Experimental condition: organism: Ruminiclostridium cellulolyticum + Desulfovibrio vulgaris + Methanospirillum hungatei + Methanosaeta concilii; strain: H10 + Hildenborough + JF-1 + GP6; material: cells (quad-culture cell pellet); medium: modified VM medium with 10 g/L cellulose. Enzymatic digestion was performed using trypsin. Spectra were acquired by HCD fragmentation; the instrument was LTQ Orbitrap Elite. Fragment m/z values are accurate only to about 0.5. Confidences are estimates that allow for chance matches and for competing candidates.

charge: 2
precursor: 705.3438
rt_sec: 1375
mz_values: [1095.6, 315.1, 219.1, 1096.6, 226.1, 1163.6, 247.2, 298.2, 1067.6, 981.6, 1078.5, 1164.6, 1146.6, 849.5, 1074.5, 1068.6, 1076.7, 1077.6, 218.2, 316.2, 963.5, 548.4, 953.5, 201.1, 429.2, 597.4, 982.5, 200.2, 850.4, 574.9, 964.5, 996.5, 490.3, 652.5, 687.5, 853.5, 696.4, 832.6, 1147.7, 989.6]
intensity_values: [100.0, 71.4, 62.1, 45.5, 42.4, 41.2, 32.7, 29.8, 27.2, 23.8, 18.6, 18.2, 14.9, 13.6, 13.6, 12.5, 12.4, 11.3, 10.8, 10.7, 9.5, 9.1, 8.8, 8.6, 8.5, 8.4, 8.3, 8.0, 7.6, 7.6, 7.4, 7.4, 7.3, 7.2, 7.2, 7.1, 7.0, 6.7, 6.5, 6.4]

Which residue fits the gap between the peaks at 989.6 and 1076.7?
Between the peaks lies a gap of 87.1, matching serine (S), for which the residue mass is 87.0.

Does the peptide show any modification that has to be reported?
No, there is none to report.

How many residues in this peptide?
Length: 12 residues.

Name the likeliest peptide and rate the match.
VFSSFREQNPQA (confidence 99%)

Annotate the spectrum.
- y2, 218.2
- y3, 315.1
- y4, 429.2
- y8, 989.6
- y9, 1076.7
- y10, 1163.6
- b2, 247.2
- b7, 853.5
- b8, 981.6
- b9, 1095.6
- b9^2, 548.4
- y2-18, 200.2
- y2-17, 201.1
- y3-17, 298.2
- y10-17, 1146.6
- b8-18, 963.5
- b9-17, 1078.5
- a2, 219.1
- a8, 953.5
- a9, 1067.6
- b8 13C, 982.5
- b9 13C, 1096.6
- y10-17 13C, 1147.7
- y10 13C, 1164.6

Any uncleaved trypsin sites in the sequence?
The count is 1, after R6.

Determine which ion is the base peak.
The ion b9 gives the peak at m/z 1095.6; it corresponds to the first 9 residues (VFSSFREQN), charge 1+.

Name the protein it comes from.
Small acid-soluble spore protein alpha/beta type (Ccel_0484, B8I6H4, Ruminiclostridium cellulolyticum), residues 53 to 64.

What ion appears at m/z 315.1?
The peak at m/z 315.1 is assigned to y3, which represents the last 3 residues (PQA), charge 1+.